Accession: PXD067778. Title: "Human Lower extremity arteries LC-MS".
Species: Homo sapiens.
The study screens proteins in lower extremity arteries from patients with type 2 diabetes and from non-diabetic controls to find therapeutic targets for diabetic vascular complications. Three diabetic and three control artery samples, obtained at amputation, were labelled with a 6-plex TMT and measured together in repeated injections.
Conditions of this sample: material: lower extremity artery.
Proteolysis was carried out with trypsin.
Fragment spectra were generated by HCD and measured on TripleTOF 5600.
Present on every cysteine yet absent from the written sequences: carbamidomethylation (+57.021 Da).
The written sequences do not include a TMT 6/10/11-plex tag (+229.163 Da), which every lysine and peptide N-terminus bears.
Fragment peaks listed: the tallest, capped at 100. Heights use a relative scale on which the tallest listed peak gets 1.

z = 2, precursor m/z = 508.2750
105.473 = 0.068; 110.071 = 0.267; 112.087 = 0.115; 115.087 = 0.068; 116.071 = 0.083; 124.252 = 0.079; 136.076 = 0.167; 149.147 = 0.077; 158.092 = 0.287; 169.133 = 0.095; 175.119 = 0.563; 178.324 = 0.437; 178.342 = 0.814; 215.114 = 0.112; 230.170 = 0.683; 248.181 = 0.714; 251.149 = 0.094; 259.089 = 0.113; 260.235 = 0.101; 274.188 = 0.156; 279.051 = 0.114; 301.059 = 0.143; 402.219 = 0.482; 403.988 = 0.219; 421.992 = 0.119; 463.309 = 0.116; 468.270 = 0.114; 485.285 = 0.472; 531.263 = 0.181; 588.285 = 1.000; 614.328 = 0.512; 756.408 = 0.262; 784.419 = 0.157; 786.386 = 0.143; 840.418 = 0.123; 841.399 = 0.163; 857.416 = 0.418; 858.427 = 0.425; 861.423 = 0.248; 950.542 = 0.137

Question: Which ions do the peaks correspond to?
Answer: 175.12 y1 +R | 485.29 y5 | 614.33 y6 +Q[Deamidated] | 402.22 b2 +GD | 531.26 b3 +Q[Deamidated] | 588.29 b4 +G | 158.09 y1-NH3 | 215.11 y2-NH3 | 112.09 Imm-R-NH3 | 230.17 tag ion

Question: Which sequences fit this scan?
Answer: GDQ[Deamidated]GPVGR - 0.99

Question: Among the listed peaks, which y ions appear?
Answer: y1, y5 and y6.

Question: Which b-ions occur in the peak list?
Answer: b2, b3 and b4.